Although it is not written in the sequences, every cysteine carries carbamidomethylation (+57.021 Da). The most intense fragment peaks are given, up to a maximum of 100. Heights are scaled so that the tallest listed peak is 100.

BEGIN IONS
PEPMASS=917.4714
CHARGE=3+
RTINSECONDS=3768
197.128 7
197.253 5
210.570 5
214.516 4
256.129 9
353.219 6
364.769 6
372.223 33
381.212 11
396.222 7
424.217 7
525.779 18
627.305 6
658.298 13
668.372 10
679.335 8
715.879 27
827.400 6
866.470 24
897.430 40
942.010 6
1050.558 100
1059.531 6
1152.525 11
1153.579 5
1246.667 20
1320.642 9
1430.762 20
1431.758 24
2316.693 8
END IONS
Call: AAEEKEPAAPASPAPSPVPSPTPAQPQK, probability 90%
Modified residues: none
Precursor error: +0.0 ppm
Intensity explained: 81%
Cleavages seen: 8 of 27
Precursor neutral mass: 2749.392 Da
Residues the ladder does not order: A1-E6, P7-A9, P10-A14, P15-S16, P17-V18, P19-S20, P21-T22, P23-Q25, P26-K28
Interpreted peaks:
internal PV: 197.128
b5-H2O++: 256.129
y3: 372.223
internal PSPV: 381.212
internal PASPA: 424.217
y10++: 525.779
b6: 658.298
y6: 668.372
y14++: 715.879
y8: 866.470
b9: 897.430
y10: 1050.558
y12: 1246.667
b14: 1320.642
y14: 1430.762
y14 13C: 1431.758

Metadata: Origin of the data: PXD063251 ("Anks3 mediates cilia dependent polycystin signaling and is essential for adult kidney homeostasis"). The sample analysed here came from Mus musculus. The sample: strain: Pkd1 flox/flox; Pax8rtTA; TetOCre; material: primary kidney cell culture; extract: anti-Anks3 immunoprecipitate, 75 kDa gel band. Enzyme used for proteolysis: trypsin. Spectra from Q Exactive Plus.